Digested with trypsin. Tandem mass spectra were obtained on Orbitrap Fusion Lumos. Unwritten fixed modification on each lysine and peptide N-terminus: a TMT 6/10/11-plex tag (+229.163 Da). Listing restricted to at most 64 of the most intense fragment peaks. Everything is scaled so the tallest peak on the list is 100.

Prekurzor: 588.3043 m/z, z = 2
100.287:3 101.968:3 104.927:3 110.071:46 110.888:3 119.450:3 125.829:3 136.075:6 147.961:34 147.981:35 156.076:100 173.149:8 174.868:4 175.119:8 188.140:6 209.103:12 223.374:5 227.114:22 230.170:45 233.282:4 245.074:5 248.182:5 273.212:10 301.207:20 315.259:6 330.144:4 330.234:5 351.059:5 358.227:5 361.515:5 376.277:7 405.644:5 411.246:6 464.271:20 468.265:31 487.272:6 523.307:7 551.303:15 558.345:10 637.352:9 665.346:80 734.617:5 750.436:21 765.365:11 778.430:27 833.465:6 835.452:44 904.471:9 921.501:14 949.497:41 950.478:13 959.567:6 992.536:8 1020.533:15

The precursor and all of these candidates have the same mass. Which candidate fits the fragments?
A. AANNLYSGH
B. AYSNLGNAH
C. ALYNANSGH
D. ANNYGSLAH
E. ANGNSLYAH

B, sequence AYSNLGNAH. Per candidate, the matched b and y ions number 3 for A, 10 for B, 3 for C, 5 for D and 5 for E.

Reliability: 99%
Labelled peaks: [(110.071, "imm. H"), (136.075, "imm. Y"), (156.076, "y1"), (209.103, "y2-H2O"), (227.114, "y2"), (230.170, "intact tag"), (273.212, "a1"), (301.207, "b1"), (464.271, "b2"), (523.307, "a3"), (551.303, "b3"), (637.352, "a4"), (665.346, "b4"), (750.436, "a5"), (778.430, "b5"), (835.452, "b6"), (921.501, "a7"), (949.497, "b7"), (992.536, "a8"), (1020.533, "b8")]